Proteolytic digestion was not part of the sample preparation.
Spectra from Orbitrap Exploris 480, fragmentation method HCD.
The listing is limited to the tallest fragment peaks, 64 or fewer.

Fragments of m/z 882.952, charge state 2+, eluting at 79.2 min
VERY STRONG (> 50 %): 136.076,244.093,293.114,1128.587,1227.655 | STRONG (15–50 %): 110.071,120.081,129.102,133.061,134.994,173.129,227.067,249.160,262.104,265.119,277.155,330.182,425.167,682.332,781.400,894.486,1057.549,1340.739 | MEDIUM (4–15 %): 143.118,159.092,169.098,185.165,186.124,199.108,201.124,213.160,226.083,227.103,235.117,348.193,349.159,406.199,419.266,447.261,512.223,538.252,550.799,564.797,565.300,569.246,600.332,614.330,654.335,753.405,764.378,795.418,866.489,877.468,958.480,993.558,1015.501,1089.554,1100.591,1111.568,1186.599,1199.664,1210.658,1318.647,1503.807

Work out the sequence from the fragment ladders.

The precursor ion (m/z 882.952, charge 2+) has a neutral mass of 1763.889 Da.

y ladder from the C-terminus, baseline water + proton = 19.018:
y1 133.061: +114.043 = N
y2 262.104: +129.043 = E
y3 425.167: +163.063 = Y
y4 538.252: +113.085 = L/I
y ion 1318.647: +780.395 = a gap (residues unknown)
Last y ion to MH+: 446.25 = a gap (residues unknown)

b fragments, read from the N-terminus, starting with one proton (1.007):
b ion 348.193: +347.186 = a gap (residues unknown)
b ion 447.261: +99.068 = V
b ion 795.418: +348.157 = a gap (residues unknown)
b ion 958.480: +163.062 = Y
b ion 1015.501: +57.021 = G
b ion 1128.587: +113.086 = L/I
b ion 1227.655: +99.068 = V
b ion 1340.739: +113.084 = L/I
b ion 1503.807: +163.068 = Y
What remains between the final b ion and the whole peptide (MH+, less water)? 243.08 = possibly D + Q, or E + N

What the steps support is [347.186]V[348.157]YGLVLYEN; they leave the rest open. Each L may be isoleucine.

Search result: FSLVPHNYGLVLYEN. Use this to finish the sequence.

FSL weighs 347.185, for the gap of 347.186.
PHN weighs 348.155, for the gap of 348.157.
The whole peptide comes to 1763.888 Da, against 1763.889 measured.

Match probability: 99%
Ion assignments: immonium H at 110.071; immonium F at 120.081; y1 at 133.061; immonium Y at 136.076; internal-SL-CO at 173.129; internal-LV-CO at 185.165; internal-SL at 201.124; internal-LV at 213.160; y2-H2O at 244.093; internal-LY-CO at 249.160; y2 at 262.104; internal-YE-CO at 265.119; internal-LY at 277.155; internal-YE at 293.114; b3-H2O at 330.182; b3 at 348.193; internal-LYE at 406.199; a4 at 419.266; y3 at 425.167; b4 at 447.261; internal-PHNY at 512.223; y4 at 538.252; b10++ at 564.797; b10++ 13C at 565.300; internal-PHNYG at 569.246; b11++ at 614.330; internal-PHNYGL at 682.332; b7 at 795.418; b8 at 958.480; b9 at 1015.501; a10 at 1100.591; b10-NH3 at 1111.568; b10 at 1128.587; a11 at 1199.664; b11 at 1227.655; y11 at 1318.647; b12 at 1340.739; b13 at 1503.807